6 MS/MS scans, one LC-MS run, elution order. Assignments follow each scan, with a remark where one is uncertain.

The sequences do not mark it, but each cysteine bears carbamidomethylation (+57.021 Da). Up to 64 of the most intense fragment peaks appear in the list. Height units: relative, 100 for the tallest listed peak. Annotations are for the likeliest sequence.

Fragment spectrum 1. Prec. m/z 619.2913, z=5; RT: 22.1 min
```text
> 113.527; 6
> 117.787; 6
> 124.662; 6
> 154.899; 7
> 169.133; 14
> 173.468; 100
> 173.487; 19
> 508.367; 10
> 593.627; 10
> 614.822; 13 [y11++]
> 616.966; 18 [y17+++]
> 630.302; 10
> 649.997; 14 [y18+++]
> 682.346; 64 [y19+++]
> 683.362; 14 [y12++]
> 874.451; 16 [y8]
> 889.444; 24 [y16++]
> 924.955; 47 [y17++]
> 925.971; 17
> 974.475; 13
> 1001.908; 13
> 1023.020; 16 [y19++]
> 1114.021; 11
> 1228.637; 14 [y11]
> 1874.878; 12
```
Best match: AASEQAGEGSCPVATSSHHPEKPTSVLDDK
Match confidence: 60%
Neutral mass: 3091.420 Da

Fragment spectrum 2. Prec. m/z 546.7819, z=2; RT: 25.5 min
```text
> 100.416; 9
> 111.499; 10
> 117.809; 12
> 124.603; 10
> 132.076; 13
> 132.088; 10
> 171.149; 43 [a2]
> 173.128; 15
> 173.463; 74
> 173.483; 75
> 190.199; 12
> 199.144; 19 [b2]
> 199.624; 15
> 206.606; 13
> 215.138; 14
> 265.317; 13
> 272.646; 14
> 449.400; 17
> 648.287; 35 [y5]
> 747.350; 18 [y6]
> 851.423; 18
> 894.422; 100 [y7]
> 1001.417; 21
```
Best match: VVFVEDQEK
Match confidence: 90%
Molecular formula: C49H77N11O17
Precursor error: -0.6 ppm
Neutral mass: 1091.549 Da

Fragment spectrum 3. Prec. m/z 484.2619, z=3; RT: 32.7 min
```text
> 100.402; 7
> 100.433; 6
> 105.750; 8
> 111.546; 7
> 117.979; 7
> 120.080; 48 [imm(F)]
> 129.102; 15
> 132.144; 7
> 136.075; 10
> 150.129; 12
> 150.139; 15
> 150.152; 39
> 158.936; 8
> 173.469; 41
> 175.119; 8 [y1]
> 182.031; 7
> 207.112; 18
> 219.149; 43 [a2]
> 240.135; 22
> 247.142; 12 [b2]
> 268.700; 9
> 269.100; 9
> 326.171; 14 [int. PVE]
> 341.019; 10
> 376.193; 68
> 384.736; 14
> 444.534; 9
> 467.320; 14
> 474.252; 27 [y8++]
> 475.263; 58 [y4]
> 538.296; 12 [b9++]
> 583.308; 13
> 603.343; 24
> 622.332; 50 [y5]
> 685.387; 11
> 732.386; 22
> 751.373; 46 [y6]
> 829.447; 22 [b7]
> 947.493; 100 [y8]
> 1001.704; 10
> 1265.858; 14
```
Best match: FVEKPVEFVSNR
Match confidence: 99%
Molecular formula: C67H103N17O19
Precursor error: +1.6 ppm
Neutral mass: 1449.764 Da

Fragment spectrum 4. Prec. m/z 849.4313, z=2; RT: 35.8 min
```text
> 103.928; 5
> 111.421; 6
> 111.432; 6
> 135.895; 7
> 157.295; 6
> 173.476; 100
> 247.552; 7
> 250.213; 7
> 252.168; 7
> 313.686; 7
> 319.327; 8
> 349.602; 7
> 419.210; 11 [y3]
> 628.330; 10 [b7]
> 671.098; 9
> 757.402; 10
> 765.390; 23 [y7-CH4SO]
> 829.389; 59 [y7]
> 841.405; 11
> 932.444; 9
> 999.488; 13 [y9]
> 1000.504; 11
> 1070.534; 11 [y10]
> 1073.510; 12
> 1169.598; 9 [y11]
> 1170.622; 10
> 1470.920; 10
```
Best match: AASDIAVAGLPPTDPM(+15.99)R
Match confidence: 90%
Molecular formula: C72H120N20O25S
Precursor error: +1.5 ppm
Neutral mass: 1696.848 Da

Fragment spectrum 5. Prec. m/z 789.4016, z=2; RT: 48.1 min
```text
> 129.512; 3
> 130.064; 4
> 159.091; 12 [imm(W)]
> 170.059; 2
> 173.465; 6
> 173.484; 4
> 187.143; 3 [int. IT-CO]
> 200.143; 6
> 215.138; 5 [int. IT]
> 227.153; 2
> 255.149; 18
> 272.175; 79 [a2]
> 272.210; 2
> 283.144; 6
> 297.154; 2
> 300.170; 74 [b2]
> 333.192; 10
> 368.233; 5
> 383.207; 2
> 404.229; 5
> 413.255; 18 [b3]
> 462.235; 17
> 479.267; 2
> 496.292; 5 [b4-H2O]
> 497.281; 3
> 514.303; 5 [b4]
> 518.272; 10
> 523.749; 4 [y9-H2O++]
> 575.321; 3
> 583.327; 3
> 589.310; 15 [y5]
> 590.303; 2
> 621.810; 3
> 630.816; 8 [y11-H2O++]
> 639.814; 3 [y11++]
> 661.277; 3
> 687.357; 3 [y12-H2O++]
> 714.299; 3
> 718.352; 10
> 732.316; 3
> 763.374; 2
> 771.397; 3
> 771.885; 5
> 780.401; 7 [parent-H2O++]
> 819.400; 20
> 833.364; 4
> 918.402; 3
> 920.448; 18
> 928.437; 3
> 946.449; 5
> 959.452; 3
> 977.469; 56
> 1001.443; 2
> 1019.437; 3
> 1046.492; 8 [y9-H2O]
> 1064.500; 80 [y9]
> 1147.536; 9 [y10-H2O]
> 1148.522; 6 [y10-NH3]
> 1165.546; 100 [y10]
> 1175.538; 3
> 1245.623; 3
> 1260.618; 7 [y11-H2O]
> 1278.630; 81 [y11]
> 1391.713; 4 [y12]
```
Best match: WIITCPFASHAFK
Match confidence: 75%
Neutral mass: 1576.789 Da

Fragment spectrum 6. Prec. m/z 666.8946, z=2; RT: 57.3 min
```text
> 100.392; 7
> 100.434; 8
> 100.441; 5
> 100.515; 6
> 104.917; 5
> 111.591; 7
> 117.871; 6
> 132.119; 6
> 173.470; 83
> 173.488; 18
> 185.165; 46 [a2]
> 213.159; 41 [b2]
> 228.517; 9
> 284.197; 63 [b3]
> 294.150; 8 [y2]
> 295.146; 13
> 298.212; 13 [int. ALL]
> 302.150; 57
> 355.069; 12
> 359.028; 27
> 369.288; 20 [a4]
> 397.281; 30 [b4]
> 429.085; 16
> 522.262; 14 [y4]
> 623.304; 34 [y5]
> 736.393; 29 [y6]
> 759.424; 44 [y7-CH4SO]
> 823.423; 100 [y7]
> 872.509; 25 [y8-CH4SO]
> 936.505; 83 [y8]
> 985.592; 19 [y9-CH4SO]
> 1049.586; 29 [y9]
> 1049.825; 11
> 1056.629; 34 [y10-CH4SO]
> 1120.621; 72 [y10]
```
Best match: LVALLSLTDLM(+15.99)K
Match confidence: 99%
Molecular formula: C60H109N13O18S
Precursor error: +0.9 ppm
Neutral mass: 1331.775 Da

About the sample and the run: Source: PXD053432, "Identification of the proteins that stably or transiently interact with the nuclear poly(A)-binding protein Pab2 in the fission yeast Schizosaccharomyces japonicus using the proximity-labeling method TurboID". Sample origin: Schizosaccharomyces japonicus. Digestion of the proteins employed trypsin. Recorded with HCD fragmentation (instrument: Orbitrap Fusion).